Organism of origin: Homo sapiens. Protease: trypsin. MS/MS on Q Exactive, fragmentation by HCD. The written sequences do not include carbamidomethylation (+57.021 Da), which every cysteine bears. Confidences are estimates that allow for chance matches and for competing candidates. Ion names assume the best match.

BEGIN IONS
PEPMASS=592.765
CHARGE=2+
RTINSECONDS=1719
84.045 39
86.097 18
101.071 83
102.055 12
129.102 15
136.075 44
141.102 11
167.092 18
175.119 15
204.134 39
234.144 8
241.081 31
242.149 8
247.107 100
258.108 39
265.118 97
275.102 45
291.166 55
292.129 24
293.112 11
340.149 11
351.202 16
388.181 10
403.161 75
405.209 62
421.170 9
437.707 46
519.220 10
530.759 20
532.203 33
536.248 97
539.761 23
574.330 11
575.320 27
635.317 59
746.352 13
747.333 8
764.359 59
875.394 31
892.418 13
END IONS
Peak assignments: no ion series assigned
Peptide matches: not identified
Observed mass: 1183.515 Da